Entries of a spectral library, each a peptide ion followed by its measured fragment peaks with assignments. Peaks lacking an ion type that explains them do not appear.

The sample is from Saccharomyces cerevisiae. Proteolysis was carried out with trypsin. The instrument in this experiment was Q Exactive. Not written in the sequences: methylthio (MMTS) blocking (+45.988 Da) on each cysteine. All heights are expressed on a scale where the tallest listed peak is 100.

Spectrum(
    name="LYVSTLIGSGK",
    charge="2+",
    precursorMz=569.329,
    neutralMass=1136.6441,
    ms2=[(84.081, 14, "immonium K-NH3"), (86.097, 83, "immonium L/I"), (129.102, 15, "y(1)-H2O"), (130.086, 4, "y(1)-NH3"), (136.076, 82, "immonium Y"), (147.113, 9, "y(1)"), (187.144, 3, "internal TL-CO"), (197.128, 4, "internal TL-H2O"), (199.180, 8, "internal LI-CO"), (204.133, 8, "y(2)"), (215.139, 2, "internal TL"), (227.176, 3, "internal LI"), (249.159, 100, "a(2)"), (277.154, 51, "b(2)"), (291.166, 8, "y(3)"), (348.187, 27, "y(4)"), (401.238, 3, "internal VSTL"), (461.271, 19, "y(5)"), (574.356, 10, "y(6)"), (675.403, 9, "y(7)"), (762.433, 40, "y(8)"), (861.501, 60, "y(9)"), (1024.558, 4, "y(10)")]
)
Estimated confidence: very high, 99%

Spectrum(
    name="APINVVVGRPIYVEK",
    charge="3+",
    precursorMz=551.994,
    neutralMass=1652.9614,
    ms2=[(129.102, 73, "y(1)-H2O"), (130.086, 49, "y(1)-NH3"), (136.075, 37, "immonium Y"), (141.102, 70, "a(2)"), (147.112, 63, "y(1)"), (169.097, 80, "b(2)"), (171.149, 8, "internal VV-CO"), (183.148, 100, "internal PI-CO"), (186.123, 44, "internal NV-CO"), (199.144, 8, "internal VV"), (200.139, 29, "internal IN-CO"), (211.143, 22, "internal PI"), (214.118, 29, "internal NV"), (228.133, 41, "internal IN"), (258.145, 39, "y(2)-H2O"), (276.155, 31, "y(2)"), (282.180, 8, "b(3)"), (313.186, 13, "internal NVV"), (325.185, 29, "internal PIN"), (327.202, 23, "internal INV"), (375.220, 9, "y(3)"), (424.256, 23, "internal PINV"), (530.809, 9, "y(9)^2"), (538.283, 8, "y(4)"), (580.342, 53, "y(10)^2"), (629.877, 23, "y(11)^2"), (686.899, 89, "y(12)^2"), (743.438, 32, "y(13)^2"), (743.941, 34, "y(13)^2 isotope"), (748.426, 12, "y(6)"), (961.544, 37, "y(8)"), (1060.610, 44, "y(9)"), (1159.683, 58, "y(10)")]
)
Estimated confidence: very high, 99%

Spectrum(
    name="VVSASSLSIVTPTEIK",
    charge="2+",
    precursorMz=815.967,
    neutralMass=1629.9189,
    ms2=[(129.102, 11, "y(1)-H2O"), (147.112, 9, "y(1)"), (171.148, 81, "a(2)"), (199.143, 34, "b(2)"), (260.195, 13, "y(2)"), (286.176, 13, "b(3)"), (339.201, 13, "b(4)-H2O"), (569.326, 9, "y(5)-H2O"), (587.339, 100, "y(5)"), (688.387, 66, "y(6)"), (787.454, 44, "y(7)"), (900.534, 34, "y(8)"), (987.571, 86, "y(9)"), (1100.643, 15, "y(10)"), (1187.677, 13, "y(11)"), (1274.720, 34, "y(12)"), (1432.783, 29, "y(14)"), (1433.789, 32, "y(14) isotope")]
)
Estimated confidence: very high, 99%